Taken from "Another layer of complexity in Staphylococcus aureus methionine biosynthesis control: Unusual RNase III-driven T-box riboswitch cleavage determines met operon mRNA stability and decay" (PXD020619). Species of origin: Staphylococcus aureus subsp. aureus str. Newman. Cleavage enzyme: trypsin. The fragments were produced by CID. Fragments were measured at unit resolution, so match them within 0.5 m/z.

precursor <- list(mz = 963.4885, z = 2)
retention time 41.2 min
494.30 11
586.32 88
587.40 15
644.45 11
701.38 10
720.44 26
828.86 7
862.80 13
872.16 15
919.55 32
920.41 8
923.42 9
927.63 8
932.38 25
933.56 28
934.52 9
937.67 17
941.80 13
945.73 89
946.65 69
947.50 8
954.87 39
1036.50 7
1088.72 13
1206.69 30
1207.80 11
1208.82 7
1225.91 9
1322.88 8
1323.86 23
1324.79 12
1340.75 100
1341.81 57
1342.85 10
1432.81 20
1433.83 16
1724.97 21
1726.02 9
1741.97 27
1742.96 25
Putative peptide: NGVGR[+10.0083]PEGIVVHDTANDR[+10.0083] [99%]
PTMs: a heavy SILAC label on R5 and a heavy SILAC label on R18
Theoretical neutral mass: 1924.9618 Da
Share of listed intensity explained: 58%
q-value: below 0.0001
Precursor neutral mass: 1924.962 Da
Order not fixed by the main ion series: N1-V3, G4-R5, P6-E7, G8-I9, T14-D17
Peak identities: b13 (1340.75), y5 (586.32), b13 isotope (1341.81), parent-H2O^2 (954.87), y11 (1206.69), b17 (1741.97), b7 (720.44), b17 isotope (1742.96), b17-NH3 (1724.97), y13 (1432.81), y8 (937.67), y13 isotope (1433.83), y5 isotope (587.40), b11 (1088.72), b5 (494.30), y11 isotope (1207.80), y6 (701.38), b17-NH3 isotope (1726.02), b13-H2O (1322.88), y15^2 (828.86), y9 (1036.50)